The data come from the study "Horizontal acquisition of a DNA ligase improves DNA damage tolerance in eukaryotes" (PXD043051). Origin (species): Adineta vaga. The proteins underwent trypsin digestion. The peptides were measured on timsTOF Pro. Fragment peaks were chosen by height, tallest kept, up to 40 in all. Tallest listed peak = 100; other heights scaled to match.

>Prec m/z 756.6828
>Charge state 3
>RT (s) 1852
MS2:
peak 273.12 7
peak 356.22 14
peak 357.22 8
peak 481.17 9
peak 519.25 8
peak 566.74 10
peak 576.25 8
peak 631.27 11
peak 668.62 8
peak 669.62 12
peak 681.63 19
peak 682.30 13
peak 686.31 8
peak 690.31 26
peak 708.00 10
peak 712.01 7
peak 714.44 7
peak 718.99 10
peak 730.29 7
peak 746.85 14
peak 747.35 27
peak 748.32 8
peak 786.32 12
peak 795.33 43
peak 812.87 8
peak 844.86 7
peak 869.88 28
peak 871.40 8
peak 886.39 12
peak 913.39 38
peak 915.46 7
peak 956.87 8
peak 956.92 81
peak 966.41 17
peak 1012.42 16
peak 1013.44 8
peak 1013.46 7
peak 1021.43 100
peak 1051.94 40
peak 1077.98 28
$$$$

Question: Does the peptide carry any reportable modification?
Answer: None.

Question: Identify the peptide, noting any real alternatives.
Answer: LLESSDMLTQQHHNDQTDR (very strong, 99%)

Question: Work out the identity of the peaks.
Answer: 519.25 = y4, 748.32 = y6 +ND, 690.31 = y11²⁺, 746.85 = y12²⁺ +L, 869.88 = y14²⁺ +DM, 913.39 = y15²⁺ +S, 956.92 = y16²⁺ +S, 1021.43 = y17²⁺ +E, 1077.98 = y18²⁺ +L, 718.99 = y18³⁺, 356.22 = b3 +LLE, 273.12 = y2-NH3, 566.74 = y9-H2O²⁺, 631.27 = y10-NH3²⁺, 1012.42 = y17-H2O²⁺